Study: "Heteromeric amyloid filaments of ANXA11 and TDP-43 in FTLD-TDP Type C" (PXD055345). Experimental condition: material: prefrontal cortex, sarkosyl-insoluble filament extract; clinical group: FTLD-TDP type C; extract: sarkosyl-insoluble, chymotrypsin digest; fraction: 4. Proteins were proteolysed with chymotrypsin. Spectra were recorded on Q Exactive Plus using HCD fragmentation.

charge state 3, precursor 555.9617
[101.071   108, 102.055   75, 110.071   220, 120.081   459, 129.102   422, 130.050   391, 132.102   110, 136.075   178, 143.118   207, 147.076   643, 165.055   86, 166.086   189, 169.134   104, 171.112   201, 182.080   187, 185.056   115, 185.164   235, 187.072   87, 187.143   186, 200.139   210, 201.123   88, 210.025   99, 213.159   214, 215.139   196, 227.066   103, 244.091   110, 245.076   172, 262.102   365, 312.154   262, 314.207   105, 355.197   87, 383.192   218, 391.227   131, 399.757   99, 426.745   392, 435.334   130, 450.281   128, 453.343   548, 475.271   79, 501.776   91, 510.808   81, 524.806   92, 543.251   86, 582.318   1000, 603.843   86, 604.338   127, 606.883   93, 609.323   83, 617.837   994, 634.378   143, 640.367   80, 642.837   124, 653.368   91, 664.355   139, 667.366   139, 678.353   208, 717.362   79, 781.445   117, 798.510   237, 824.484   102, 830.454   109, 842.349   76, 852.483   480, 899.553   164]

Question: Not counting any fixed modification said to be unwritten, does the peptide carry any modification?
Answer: No modification to report.

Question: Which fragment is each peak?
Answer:
- 101.071: imm. Q
- 110.071: imm. H
- 120.081: imm. F
- 130.050: y1-NH3
- 143.118: a2
- 147.076: y1
- 171.112: b2
- 187.072: int DA
- 244.091: y2-H2O
- 245.076: y2-NH3
- 262.102: y2
- 312.154: int PVD
- 383.192: int APVD
- 391.227: b7++
- 426.745: b8++
- 475.271: b9++
- 524.806: b10++
- 582.318: b11++
- 609.323: b12-NH3++
- 617.837: b12++
- 634.378: b6
- 667.366: b13++
- 781.445: b7
- 824.484: a8
- 852.483: b8

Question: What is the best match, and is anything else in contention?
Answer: VARLGHFAPVDAVADQ (confidence 99%)

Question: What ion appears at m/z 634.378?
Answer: m/z 634.378 represents b6, namely the first 6 residues (VARLGH), charge 1+.

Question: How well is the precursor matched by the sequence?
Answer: The m/z calculates to 555.9618, so the error is -0.1 ppm.

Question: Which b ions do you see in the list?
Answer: b2, b6, b7, b8, b9, b10, b11, b12 and b13.

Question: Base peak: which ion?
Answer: m/z 582.318 is due to b11++, that is, the first 11 residues (VARLGHFAPVD), charge 2+.